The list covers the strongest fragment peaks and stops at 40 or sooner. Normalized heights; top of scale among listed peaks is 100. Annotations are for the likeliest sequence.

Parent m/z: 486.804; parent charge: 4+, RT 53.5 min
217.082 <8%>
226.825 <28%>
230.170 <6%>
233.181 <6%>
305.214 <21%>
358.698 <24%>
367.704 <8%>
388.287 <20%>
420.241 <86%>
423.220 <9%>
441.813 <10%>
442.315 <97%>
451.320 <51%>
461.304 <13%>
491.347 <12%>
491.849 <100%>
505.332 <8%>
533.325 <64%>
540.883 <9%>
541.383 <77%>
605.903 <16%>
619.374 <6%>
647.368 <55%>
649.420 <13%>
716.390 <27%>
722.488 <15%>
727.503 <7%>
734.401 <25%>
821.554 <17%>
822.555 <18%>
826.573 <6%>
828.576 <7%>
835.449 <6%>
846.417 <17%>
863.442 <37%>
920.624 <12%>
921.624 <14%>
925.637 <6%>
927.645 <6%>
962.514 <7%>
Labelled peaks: 217.082 is int SE; 305.214 is tag ion; 420.241 is b1; 442.315 is y2++; 451.320 is y1; 491.849 is y3++; 505.332 is a2; 533.325 is b2; 541.383 is y4++; 605.903 is y5++; 619.374 is a3; 647.368 is b3; 649.420 is y6++; 716.390 is b4-H2O; 734.401 is b4; 835.449 is a5; 846.417 is b5-NH3; 863.442 is b5; 962.514 is b6
Best candidate: [TMTpro]-DLNSEVVK[TMTpro]K[TMTpro] - very strong, 99%
Modifications: a TMTpro tag on the N-terminus, a TMTpro tag on K8 and a TMTpro tag on K9
Molecular formula: C68[13C]21H153N15[15N]6O25
Monoisotopic mass: 1943.1873 Da
Share of listed intensity explained: 74%
Taxon: Bdellovibrio bacteriovorus
Observed mass: 1943.187 Da

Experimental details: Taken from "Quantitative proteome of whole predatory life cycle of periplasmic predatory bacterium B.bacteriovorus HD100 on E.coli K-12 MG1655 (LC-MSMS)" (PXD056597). The specimen is from Bdellovibrio bacteriovorus HD100. The proteins underwent trypsin digestion. Instrument = Orbitrap Fusion Lumos.